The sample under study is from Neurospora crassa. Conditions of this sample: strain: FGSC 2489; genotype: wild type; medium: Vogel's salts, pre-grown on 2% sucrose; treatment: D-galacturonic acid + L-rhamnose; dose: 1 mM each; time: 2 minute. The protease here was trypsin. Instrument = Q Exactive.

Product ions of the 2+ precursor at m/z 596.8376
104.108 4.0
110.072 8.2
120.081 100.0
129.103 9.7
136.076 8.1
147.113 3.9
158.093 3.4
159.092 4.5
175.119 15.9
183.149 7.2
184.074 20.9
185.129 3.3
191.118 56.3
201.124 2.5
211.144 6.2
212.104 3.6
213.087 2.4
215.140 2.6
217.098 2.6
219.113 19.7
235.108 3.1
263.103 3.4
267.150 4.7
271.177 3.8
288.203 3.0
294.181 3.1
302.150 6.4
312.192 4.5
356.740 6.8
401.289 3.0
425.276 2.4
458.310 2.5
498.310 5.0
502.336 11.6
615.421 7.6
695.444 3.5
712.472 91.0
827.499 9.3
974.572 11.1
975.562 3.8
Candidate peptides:
* AFFDPLTLLR (0.99)
Mods: none; Precursor error: -3.8 ppm; Explained intensity: 80%; Protein match: Integral membrane protein (NCU06120, Q7S5G8); Organism: Neurospora crassa; Residues the ladder does not order: A1-F2
Annotation: 120.081 [imm F]; 712.472 [y6]; 191.118 [a2]; 219.113 [b2]; 175.119 [y1]; 502.336 [y4]; 974.572 [y8]; 827.499 [y7]; 615.421 [y5]; 183.149 [internal-PL-CO]; 356.740 [y6++]; 211.144 [internal-PL]; 312.192 [internal-PLT]; 271.177 [y2-NH3]; 695.444 [y6-NH3]; 158.093 [y1-NH3]; 263.103 [internal-FD]; 235.108 [internal-FD-CO]; 294.181 [internal-PLT-H2O]; 288.203 [y2]; 401.289 [y3]; 215.140 [internal-LT]; 425.276 [internal-PLTL]; 213.087 [internal-DP]